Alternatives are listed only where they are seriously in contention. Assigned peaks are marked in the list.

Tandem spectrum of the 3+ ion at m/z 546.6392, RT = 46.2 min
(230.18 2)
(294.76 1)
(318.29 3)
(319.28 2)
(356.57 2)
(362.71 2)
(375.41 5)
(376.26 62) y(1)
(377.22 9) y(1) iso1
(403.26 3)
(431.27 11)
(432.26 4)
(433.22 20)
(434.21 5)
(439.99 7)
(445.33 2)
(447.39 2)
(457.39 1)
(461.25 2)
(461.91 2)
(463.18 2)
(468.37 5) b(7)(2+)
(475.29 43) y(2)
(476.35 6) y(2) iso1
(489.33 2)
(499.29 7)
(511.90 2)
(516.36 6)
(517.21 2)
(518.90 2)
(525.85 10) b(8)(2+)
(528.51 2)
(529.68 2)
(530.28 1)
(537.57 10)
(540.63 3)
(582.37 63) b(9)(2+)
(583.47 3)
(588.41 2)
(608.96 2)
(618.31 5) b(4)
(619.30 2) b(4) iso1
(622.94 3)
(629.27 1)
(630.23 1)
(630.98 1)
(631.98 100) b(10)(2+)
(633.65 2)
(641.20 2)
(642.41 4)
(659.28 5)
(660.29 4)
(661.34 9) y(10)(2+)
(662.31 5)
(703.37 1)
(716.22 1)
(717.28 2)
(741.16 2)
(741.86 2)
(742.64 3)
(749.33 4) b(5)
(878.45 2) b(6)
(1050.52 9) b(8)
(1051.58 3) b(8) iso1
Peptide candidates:
- (tmt)-SMAVMEGDLVK(tmt): confident
Precursor error: +1.4 ppm; Intensity explained: 67%; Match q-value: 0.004; From protein: Rho GTPase-activating protein 17 (ARHGAP17, Q68EM7); Species: Homo sapiens; Cleavage: one end was not made by the enzyme; Order not fixed by the main ion series: M2-V4

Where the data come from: Sample: Homo sapiens. The protease used was trypsin. Fragmentation: CID. MS2 resolution: low (0.5 m/z tolerance).